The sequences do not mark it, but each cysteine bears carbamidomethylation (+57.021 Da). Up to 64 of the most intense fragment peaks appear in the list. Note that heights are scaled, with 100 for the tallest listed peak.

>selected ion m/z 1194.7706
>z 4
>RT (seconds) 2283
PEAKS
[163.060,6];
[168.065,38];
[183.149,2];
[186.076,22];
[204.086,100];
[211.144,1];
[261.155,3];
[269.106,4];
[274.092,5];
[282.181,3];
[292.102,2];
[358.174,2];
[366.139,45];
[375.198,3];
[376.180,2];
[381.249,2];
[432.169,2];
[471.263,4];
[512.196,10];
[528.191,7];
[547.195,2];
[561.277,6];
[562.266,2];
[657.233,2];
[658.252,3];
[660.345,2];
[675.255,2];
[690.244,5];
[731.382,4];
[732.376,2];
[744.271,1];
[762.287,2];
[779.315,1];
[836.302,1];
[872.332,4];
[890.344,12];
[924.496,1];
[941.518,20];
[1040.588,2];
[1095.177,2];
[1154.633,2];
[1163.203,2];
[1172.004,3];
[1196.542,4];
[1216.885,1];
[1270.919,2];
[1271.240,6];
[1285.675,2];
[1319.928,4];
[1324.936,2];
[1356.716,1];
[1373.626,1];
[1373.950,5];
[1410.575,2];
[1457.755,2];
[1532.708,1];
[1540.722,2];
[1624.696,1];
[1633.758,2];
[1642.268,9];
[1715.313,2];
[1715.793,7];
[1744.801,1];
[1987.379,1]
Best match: MHYDQSQPPYYN(HexNAc3Hex4Fuc1NeuAc1)VTAMNVPIAVWNGGK as its M+1 isotope
Assignment confidence: 90%
Molecular formula: C204H308N40O87S2
Monoisotopic mass: 4774.0348 Da
Explained intensity: 83%
Measured neutral mass: 4775.053 Da (M+1 peak)
Order not shown by the fragments: M1-H2, P8-Y11, N12-V13, P19-I20, G25-K27
Fragment ions: {"261.155": "y3", "375.198": "y4", "561.277": "y5", "660.345": "y6", "731.382": "y7", "941.518": "y9", "471.263": "y9²⁺", "1040.588": "y10", "1154.633": "y11", "1285.675": "y12", "1356.716": "y13", "1457.755": "y14", "269.106": "b2", "432.169": "b3", "547.195": "b4", "675.255": "b5", "762.287": "b6", "890.344": "b7", "1410.575": "b11", "358.174": "y4-NH3", "924.496": "y9-NH3", "744.271": "b6-H2O", "872.332": "b7-H2O", "168.065": "HexNAc-2H2O oxonium", "186.076": "HexNAc-H2O oxonium", "204.086": "HexNAc oxonium", "274.092": "NeuAc-H2O oxonium", "292.102": "NeuAc oxonium", "366.139": "HexHexNAc oxonium", "512.196": "HexHexNAcFuc oxonium", "528.191": "Hex2HexNAc oxonium", "657.233": "HexHexNAcNeuAc oxonium", "1095.177": "Y1³⁺", "1216.885": "Y3³⁺", "1540.722": "Y0²⁺", "1642.268": "Y1²⁺", "183.149": "PI-CO internal", "211.144": "PI internal", "282.181": "PIA internal", "381.249": "VPIA internal"}

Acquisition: Proteins were proteolysed with trypsin. Fragmentation was done with HCD.